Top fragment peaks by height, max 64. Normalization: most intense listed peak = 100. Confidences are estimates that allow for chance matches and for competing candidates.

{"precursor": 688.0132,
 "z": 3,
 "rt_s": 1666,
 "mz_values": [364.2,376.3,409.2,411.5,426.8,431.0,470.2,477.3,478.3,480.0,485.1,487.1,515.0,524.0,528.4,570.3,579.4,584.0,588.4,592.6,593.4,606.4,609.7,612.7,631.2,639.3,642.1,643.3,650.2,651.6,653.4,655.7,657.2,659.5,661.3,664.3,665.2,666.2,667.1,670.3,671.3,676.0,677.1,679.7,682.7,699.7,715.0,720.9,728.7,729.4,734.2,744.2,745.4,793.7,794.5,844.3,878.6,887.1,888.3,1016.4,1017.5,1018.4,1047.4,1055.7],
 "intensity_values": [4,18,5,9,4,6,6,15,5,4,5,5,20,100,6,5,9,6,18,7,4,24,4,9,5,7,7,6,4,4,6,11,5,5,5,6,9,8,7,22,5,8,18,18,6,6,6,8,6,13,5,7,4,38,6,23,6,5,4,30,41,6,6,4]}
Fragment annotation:
ion	m/z
y8^2	524.0
b15^2	793.7
b9	1016.4
y3	606.4
b16^2	844.3
y1	376.3
y9^2 or y3-H2O	588.4
y2	477.3
y5^2	411.5
y9-H2O^2	579.4
b12-H2O^2 or b12-NH3^2	612.7
b13^2	665.2
y6	878.6
y2 isotope	478.3
Sequence: RSELSQDAEPAGSQETK[TMT6plex]
Match confidence: confident
Could also be: -
Mods: a TMT 6/10/11-plex tag on K17 | Calculated monoisotopic mass: 2061.0177 Da | Precursor mass error: +0.0 ppm | Share of listed intensity explained: 45% | Backbone bonds with an ion: 7 of 16 | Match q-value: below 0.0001 | From protein: U3 small nucleolar RNA-associated protein 14 homolog A (UTP14A, Q9BVJ6) | Position in protein: 433-449 | Organism: Homo sapiens | Observed mass: 2061.018 Da | Order not fixed by the main ion series: R1-E9, P10-A11

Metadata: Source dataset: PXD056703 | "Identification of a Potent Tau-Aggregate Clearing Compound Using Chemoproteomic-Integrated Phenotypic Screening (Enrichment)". Taxon: Homo sapiens. Experimental condition: strain: SH-SY5Y; material: cell lysate; extract: streptavidin enrichment of probe-labelled proteins. The peptides result from digestion with trypsin. Measured on Orbitrap Fusion Lumos (CID). Fragment m/z values are accurate only to about 0.5.